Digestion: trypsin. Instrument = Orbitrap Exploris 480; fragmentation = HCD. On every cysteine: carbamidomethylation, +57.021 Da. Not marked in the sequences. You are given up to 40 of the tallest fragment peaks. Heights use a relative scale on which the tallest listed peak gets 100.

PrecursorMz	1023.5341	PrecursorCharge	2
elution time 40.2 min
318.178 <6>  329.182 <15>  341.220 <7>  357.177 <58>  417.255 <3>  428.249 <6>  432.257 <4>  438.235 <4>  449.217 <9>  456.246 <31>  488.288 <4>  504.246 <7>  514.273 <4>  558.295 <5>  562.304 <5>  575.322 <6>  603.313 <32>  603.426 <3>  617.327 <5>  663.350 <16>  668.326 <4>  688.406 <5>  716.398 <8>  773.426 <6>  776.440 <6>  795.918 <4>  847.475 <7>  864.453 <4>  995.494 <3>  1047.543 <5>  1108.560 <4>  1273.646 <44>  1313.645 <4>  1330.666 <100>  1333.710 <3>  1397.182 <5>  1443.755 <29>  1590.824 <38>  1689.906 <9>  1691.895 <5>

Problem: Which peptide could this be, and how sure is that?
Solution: DAGLVFIGPEAEAITLMGNK 99%

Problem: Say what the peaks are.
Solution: 318.18 [y3], 449.22 [y4], 562.30 [y5], 663.35 [y6], 776.44 [y7], 847.48 [y8], 1047.54 [y10], 1273.65 [y12], 1330.67 [y13], 1443.76 [y14], 1590.82 [y15], 795.92 [y15^2+], 1689.91 [y16], 357.18 [b4], 456.25 [b5], 603.31 [b6], 716.40 [b7], 773.43 [b8], 1313.65 [y13-NH3], 438.24 [b5-H2O], 329.18 [a4], 428.25 [a5], 575.32 [a6], 688.41 [a7], 341.22 [internal AGLV]

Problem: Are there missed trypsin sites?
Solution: Missed cleavages: none.

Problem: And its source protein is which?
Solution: Acetyl-CoA carboxylase, biotin carboxylase (accC, Q1DG58), residues 99 to 118.

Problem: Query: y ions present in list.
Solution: y3, y4, y5, y6, y7, y8, y10, y12, y13, y14, y15 and y16.

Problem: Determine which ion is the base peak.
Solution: Identity of m/z 1330.666: y13 - the last 13 residues (GPEAEAITLMGNK), charge 1+.